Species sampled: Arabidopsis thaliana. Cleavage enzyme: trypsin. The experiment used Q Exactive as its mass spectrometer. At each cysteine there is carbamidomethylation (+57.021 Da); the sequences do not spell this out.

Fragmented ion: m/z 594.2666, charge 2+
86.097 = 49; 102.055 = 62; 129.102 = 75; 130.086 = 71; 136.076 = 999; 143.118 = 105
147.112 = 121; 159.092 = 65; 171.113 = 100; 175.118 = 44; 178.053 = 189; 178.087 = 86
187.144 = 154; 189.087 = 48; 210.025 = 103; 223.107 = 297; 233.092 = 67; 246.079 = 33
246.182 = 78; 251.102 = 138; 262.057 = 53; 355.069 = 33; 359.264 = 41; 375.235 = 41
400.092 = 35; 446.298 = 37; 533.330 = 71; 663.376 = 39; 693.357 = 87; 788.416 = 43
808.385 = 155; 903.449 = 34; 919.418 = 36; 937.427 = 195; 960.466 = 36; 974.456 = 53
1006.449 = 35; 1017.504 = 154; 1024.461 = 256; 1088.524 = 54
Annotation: 147.112 [y(1) +K] | 246.182 [y(2) +V] | 359.264 [y(3) +L] | 446.298 [y(4) +S] | 533.330 [y(5) +S] | 693.357 [y(6) +C] | 808.385 [y(7) +D] | 937.427 [y(8) +E] | 1024.461 [y(9) +S] | 251.102 [b(2) +YS] | 129.102 [y(1)-H2O] | 130.086 [y(1)-NH3] | 919.418 [y(8)-H2O] | 1006.449 [y(9)-H2O] | 233.092 [b(2)-H2O] | 223.107 [a(2)] | 86.097 [immonium L/I] | 102.055 [immonium E] | 136.076 [immonium Y]
Call: YSEDCSSLVK (99%)
PTMs: only the fixed ones | Theoretical neutral mass: 1186.5176 Da | Error: +0.9 ppm | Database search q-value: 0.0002 | Neutral mass: 1186.519 Da | Stretches of unproven order: none